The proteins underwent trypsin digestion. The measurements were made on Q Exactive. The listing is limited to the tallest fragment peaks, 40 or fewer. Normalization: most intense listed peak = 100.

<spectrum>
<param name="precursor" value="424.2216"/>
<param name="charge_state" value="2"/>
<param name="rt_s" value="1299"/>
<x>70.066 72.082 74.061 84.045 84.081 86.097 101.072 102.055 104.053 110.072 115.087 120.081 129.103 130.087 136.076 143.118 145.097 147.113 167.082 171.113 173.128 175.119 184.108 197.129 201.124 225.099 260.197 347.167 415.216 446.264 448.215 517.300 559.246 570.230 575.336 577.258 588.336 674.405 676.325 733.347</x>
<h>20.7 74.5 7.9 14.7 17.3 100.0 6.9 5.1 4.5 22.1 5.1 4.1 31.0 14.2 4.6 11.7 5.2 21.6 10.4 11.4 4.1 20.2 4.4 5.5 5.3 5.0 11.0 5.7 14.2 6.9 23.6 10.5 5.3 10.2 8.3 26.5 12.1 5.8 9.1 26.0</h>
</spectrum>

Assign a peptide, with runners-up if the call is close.
QMAAGELK
Confidence in the match: firm, 99%

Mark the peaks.
84.05 (imm E-H2O) | 84.08 (imm K-NH3) | 86.10 (imm L/I) | 101.07 (a1) | 102.06 (imm E) | 104.05 (imm M) | 129.10 (y1-H2O) | 130.09 (y1-NH3) | 147.11 (y1) | 260.20 (y2) | 415.22 (parent-H2O++) | 446.26 (y4) | 517.30 (y5) | 570.23 (b6-H2O) | 588.34 (y6)

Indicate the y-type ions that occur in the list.
y1, y2, y4, y5 and y6.

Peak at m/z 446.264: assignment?
The peak at m/z 446.264 belongs to y4, i.e. the last 4 residues (GELK), charge 1+.

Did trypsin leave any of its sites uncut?
There are none.